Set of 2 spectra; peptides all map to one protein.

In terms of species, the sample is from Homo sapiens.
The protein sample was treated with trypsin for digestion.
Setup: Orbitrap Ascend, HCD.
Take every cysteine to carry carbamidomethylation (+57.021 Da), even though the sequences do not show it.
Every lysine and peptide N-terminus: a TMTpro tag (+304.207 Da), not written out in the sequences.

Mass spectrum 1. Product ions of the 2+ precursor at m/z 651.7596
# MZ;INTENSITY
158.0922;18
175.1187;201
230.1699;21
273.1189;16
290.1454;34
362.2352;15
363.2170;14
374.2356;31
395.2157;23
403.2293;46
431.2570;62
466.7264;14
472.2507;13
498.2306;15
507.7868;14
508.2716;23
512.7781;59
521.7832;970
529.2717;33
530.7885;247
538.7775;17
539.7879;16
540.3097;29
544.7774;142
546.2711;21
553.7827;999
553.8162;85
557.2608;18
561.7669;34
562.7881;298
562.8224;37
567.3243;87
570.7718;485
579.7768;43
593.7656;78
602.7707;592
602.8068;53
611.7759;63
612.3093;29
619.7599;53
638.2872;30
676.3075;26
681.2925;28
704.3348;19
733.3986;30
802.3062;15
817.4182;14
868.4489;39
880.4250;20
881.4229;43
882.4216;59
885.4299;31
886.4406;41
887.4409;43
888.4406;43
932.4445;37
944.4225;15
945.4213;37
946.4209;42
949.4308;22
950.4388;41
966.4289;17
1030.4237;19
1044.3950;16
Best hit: GS[Phospho]M[Oxidation]GS[Phospho]LDR [99%]
Identified fragments:
| m/z | ion |
|---|---|
| 602.7707 | parent-H3PO4(2+) |
| 175.1187 | y(1) |
| 431.2570 | b(2)-H3PO4 |
| 619.7599 | parent-CH4SO(2+) |
| 403.2293 | y(3) |
| 290.1454 | y(2) |
| 529.2717 | y(5)-H3PO4 |
| 676.3075 | y(6)-H3PO4 |
| 1030.4237 | b(7)-H3PO4 |
| 158.0922 | y(1)-NH3 |
| 273.1189 | y(2)-NH3 |
| 362.2352 | b(1) |
| 802.3062 | b(5)-H3PO4 |
| 472.2507 | y(4)-H3PO4 |

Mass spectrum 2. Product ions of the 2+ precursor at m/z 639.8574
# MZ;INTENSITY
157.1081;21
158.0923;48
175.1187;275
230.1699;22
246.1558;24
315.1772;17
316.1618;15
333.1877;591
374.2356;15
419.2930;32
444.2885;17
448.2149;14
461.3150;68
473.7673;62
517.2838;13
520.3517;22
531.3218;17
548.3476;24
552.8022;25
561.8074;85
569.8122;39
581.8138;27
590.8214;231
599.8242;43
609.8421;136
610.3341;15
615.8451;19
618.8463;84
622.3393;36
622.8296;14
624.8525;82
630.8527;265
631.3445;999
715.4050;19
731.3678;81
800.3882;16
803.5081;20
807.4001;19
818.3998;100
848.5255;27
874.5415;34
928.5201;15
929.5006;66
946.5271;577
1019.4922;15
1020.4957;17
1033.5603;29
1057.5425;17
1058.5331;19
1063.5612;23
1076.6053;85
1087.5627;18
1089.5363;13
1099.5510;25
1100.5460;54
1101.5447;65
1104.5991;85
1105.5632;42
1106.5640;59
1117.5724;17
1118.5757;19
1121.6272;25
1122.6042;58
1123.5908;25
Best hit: RSPSVDSAR [99%]
Identified fragments:
| m/z | ion |
|---|---|
| 631.3445 | parent-NH3(2+) |
| 333.1877 | y(3) |
| 946.5271 | b(6) |
| 175.1187 | y(1) |
| 630.8527 | parent-H2O(2+) |
| 818.3998 | y(8) |
| 1104.5991 | b(8) |
| 1076.6053 | a(8) |
| 731.3678 | y(7) |
| 461.3150 | b(1) |
| 929.5006 | b(6)-NH3 |
| 473.7673 | b(6)(2+) |
| 158.0923 | y(1)-NH3 |
| 1033.5603 | b(7) |
| 552.8022 | b(8)(2+) |
| 246.1558 | y(2) |
| 548.3476 | b(2) |
| 520.3517 | a(2) |
| 157.1081 | y(1)-H2O |
| 715.4050 | b(4)-NH3 |
| 1087.5627 | b(8)-NH3 |
| 531.3218 | b(2)-NH3 |
| 315.1772 | y(3)-H2O |
| 800.3882 | y(8)-H2O |
| 316.1618 | y(3)-NH3 |
| 928.5201 | b(6)-H2O |
| 448.2149 | y(4) |
| 517.2838 | b(7)(2+) |

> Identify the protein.
Splicing regulator ARVCF (ARVCF, O00192).

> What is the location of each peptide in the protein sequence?
GSMGSLDR (331-338), RSPSVDSAR (342-350).

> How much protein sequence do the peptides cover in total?
covered=17; length=962 residues; coverage=2%